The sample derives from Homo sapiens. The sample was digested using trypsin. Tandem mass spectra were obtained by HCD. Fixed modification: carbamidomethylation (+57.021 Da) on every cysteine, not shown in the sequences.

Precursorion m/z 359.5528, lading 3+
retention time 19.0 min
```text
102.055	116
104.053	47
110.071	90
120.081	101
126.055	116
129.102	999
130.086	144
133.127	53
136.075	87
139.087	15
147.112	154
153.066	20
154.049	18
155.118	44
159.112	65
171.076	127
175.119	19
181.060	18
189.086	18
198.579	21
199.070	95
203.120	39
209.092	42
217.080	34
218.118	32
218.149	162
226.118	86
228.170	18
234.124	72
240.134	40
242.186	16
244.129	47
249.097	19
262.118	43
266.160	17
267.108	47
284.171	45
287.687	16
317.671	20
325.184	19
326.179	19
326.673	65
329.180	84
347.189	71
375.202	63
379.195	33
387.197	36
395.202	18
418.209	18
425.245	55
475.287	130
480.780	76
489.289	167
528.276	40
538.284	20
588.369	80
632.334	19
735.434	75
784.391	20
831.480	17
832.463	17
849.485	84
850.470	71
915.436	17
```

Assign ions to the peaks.
y1 +K at 147.11, y2 +A at 218.15, y3 +E at 347.19, y4 +K at 475.29, y5 +L at 588.37, y6 +F at 735.43, y7 +N at 849.49, y7++ at 425.25, b2 +VK at 228.17, b4 +NF at 489.29, y1-H2O at 129.10, y1-NH3 at 130.09, y3-H2O at 329.18, y7-H2O at 831.48, y7-NH3 at 832.46, y8-NH3++ at 480.78, b3-NH3 at 325.18, internal NFL at 375.20, E immonium at 102.06, F immonium at 120.08

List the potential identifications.
VKNFLKEAK [near certain, 99%]

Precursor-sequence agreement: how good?
Using the theoretical m/z of 359.5536, one obtains an error of -2.2 ppm.